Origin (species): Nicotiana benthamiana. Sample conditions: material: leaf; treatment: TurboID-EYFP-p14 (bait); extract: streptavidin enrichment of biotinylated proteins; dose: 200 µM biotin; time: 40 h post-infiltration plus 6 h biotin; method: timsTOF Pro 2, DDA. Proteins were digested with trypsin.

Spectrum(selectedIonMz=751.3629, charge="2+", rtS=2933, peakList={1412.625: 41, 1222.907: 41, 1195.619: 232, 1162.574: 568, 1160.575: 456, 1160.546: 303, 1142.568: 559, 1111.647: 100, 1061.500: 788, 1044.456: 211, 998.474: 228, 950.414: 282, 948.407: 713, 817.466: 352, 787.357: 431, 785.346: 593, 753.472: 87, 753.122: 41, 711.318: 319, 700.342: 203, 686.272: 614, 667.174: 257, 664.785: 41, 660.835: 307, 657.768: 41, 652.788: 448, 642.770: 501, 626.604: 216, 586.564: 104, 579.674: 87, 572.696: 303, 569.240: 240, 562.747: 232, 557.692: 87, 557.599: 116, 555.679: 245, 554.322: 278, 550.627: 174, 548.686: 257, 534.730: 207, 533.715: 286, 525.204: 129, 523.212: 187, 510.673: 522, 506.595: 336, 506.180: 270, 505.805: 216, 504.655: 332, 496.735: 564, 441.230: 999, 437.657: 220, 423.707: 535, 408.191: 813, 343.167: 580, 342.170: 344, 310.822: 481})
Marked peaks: 408.191 is y3+ +M[+15.9949]NK, 523.212 is y4+ +D, 686.272 is y5+ +Y, 785.346 is y6+ +V, 948.407 is y7+ +Y, 1061.500 is y8+ +L, 1160.575 is y9+ +V, 342.170 is b3+ +[+42.0106]-AEV, 441.230 is b4+ +V, 554.322 is b5+ +L, 1044.456 is y8-NH3+, 1142.568 is y9-H2O+, 525.204 is internal VYDM[+15.9949]
Candidate: [+42.0106]-AEVVLYVYDM[+15.9949]NK, 99%
Mods: acetylation on the N-terminus and oxidation on M10
Molecular formula: C68H104N14O22S
Precursor error: -3.9 ppm
Explained intensity: 37%
Backbone bonds with an ion: 7 of 11
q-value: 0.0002
Precursor neutral mass: 1500.711 Da
Order not shown by the fragments: A1-V3, M10-K12